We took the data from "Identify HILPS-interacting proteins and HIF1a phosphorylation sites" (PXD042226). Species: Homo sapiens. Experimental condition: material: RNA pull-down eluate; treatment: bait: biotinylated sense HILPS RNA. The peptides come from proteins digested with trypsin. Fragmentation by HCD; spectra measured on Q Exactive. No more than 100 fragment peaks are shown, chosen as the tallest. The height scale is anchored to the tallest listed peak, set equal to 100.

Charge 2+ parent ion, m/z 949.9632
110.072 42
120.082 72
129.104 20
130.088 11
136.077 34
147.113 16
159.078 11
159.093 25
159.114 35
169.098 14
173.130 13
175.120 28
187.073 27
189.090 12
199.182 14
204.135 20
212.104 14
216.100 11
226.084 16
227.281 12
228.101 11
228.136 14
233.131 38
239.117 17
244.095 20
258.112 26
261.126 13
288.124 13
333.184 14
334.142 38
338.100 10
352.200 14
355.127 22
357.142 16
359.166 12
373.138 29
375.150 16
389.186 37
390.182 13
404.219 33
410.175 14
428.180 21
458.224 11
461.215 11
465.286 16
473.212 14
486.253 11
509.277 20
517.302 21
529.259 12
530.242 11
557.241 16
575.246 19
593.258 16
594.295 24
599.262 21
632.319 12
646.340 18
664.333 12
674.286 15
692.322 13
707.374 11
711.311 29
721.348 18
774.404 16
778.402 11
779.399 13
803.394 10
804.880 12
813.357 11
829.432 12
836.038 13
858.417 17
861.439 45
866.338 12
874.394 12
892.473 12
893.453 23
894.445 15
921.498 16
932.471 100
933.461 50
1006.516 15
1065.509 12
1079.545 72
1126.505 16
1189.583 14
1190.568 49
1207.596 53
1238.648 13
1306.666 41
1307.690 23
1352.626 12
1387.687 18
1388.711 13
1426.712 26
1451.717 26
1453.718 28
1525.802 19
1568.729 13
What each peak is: {"y1 +K": 147.113, "y3 +AE[+57.0215]": 404.219, "y4 +I": 517.302, "y5 +E": 646.340, "y6 +Q": 774.404, "y7 +S": 861.439, "y8 +A": 932.471, "y9 +F": 1079.545, "y10 +Q": 1207.596, "y11 +V": 1306.666, "y12 +F": 1453.718, "b2 +ST": 189.090, "b4 +GE": 375.150, "b6 +AF": 593.258, "b7 +V": 692.322, "y1-H2O": 129.104, "y1-NH3": 130.088, "y8-NH3 2+": 458.224, "y10-H2O": 1189.583, "y10-NH3": 1190.568, "b3-H2O": 228.101, "b4-H2O": 357.142, "b5-H2O": 428.180, "b6-H2O": 575.246, "a7": 664.333, "imm. F": 120.082}
Top candidate: STGEAFVQFASQEIAE[+57.0215]K
Match confidence: likely
Measured neutral mass: 1897.912 Da